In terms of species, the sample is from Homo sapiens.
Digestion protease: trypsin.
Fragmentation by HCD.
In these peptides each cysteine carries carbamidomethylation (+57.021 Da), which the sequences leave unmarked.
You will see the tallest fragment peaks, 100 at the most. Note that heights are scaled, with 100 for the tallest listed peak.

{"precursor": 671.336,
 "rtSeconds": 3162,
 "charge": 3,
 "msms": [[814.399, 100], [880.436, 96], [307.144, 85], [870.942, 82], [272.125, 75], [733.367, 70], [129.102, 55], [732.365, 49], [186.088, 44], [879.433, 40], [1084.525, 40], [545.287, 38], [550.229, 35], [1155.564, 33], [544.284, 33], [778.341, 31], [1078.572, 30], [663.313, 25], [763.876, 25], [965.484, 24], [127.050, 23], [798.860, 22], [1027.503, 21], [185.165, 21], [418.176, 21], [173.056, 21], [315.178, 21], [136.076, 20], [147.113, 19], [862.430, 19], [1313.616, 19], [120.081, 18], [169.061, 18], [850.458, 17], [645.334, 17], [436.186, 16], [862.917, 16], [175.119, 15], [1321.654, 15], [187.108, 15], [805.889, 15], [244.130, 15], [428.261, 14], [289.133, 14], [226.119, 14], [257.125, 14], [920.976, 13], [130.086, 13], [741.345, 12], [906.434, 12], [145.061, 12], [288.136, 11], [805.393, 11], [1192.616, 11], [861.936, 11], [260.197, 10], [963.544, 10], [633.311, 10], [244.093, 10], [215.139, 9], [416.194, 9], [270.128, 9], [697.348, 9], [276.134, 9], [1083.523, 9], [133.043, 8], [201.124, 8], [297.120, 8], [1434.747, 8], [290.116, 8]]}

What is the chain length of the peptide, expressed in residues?
Peptide length = 17 residues.

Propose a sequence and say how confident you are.
GDVLTGRPFYKDINECK (prob. 0.99)

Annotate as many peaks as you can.
120.081: immonium F
129.102: y1-H2O
130.086: y1-NH3
133.043: immonium C(cam)
136.076: immonium Y
145.061: a2
147.113: y1
173.056: b2
215.139: int LT
244.093: int NE
244.130: a3
272.125: b3
289.133: y2-H2O
290.116: y2-NH3
307.144: y2
315.178: int TGR
418.176: y3-H2O
428.261: int LTGR
436.186: y3
550.229: y4
663.313: y5
763.876: y12++
778.341: y6
805.393: y13-H2O++
805.889: y13-NH3++
814.399: y13++
861.936: y14-H2O++
862.430: y14-NH3++
870.942: y14++
906.434: y7
1313.616: y10

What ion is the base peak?
m/z 814.399 is identified as y13++, representing the last 13 residues (TGRPFYKDINECK), charge 2+.

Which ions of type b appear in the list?
b2 and b3.

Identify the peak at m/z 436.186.
m/z 436.186 is assigned as y3, that is, the last 3 residues (ECK), charge 1+.